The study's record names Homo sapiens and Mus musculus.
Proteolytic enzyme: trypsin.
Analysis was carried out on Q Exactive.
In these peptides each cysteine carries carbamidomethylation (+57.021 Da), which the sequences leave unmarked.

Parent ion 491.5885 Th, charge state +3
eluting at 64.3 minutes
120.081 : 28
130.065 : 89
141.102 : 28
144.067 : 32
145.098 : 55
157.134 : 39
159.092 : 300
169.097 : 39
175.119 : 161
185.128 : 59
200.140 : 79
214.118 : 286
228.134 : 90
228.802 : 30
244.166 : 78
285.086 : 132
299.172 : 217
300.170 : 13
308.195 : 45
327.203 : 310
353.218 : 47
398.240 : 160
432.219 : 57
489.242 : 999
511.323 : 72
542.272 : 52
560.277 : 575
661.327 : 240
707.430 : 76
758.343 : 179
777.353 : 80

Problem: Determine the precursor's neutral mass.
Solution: 1471.744 Da, where the mass equals 3 times (m/z − 1.00728).

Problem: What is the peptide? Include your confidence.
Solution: VNLAIWDTAGQER 99%

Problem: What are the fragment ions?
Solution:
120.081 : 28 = unknown
130.065 : 89 = unknown
141.102 : 28 = unknown
144.067 : 32 = unknown
145.098 : 55 = unknown
157.134 : 39 = internal-LA-28
159.092 : 300 = imm W
169.097 : 39 = unknown
175.119 : 161 = y_1
185.128 : 59 = internal-LA
200.140 : 79 = internal-NL-28
214.118 : 286 = b_2
228.134 : 90 = internal-NL
228.802 : 30 = unknown
244.166 : 78 = unknown
285.086 : 132 = unknown
299.172 : 217 = internal-NLA
300.170 : 13 = internal-IW
308.195 : 45 = unknown
327.203 : 310 = b_3
353.218 : 47 = unknown
398.240 : 160 = b_4
432.219 : 57 = y_3
489.242 : 999 = y_4
511.323 : 72 = b_5
542.272 : 52 = y_5-18
560.277 : 575 = y_5
661.327 : 240 = y_6
707.430 : 76 = unknown
758.343 : 179 = y_7-18
777.353 : 80 = unknown

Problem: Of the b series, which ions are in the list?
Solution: b2, b3, b4 and b5.

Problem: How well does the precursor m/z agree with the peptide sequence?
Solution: The calculated m/z is 491.5879, so the error is +1.2 ppm.

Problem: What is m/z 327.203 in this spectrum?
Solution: That peak, m/z 327.203, is b_3: the first 3 residues (VNL), charge 1+.

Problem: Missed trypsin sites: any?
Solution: None.